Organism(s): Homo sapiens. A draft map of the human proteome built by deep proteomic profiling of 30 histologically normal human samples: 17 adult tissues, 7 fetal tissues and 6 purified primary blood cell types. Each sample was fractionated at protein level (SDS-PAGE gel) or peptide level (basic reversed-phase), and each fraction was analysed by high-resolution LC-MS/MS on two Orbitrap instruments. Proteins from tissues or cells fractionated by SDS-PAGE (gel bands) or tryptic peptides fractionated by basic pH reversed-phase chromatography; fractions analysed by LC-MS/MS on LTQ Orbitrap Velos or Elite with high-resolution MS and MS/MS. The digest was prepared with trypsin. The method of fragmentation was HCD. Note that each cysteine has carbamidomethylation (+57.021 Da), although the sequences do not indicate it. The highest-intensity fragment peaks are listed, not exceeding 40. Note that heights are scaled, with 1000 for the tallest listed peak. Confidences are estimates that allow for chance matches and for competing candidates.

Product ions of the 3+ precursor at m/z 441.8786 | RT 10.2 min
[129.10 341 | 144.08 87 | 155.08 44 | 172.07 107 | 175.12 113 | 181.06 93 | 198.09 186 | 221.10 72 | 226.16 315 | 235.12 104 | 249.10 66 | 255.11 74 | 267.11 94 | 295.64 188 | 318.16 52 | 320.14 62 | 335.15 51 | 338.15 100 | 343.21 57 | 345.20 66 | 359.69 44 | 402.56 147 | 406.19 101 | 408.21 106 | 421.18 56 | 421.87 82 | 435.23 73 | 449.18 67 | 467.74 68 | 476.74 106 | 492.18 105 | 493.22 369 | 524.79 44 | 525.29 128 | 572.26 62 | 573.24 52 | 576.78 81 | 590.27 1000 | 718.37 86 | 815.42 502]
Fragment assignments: 175.12 [y1 +R], 335.15 [y2 +C], 406.19 [y3 +A], 493.22 [y4 +S], 590.27 [y5 +P], 295.64 [y5++], 718.37 [y6 +K], 359.69 [y6++], 815.42 [y7 +P], 408.21 [y7++], 476.74 [y8++ +H], 318.16 [y8+++], 576.78 [y10++ +AE], 172.07 [b1 +[+43.0058]-Q], 255.11 [b4++ +AEH], 572.26 [y5-H2O], 573.24 [y5-NH3], 467.74 [y8-H2O++], 492.18 [b4-NH3], 144.08 [a1], 226.16 [int. PK], 235.12 [int. HP], 249.10 [int. EH-H2O], 267.11 [int. EH], 320.14 [int. AEH-H2O], 338.15 [int. AEH]
Possible identities: {"[+43.0058]-QAEHPKPSACR": "99%"}
PTMs: carbamylation on the N-terminus
Formula: C53H86N20O18S
Theoretical neutral mass: 1322.6150 Da
Precursor mass error: -0.8 ppm
Intensity explained: 74%
Taxon: Homo sapiens
Observed mass: 1322.614 Da
Order not fixed by the main ion series: A2-E3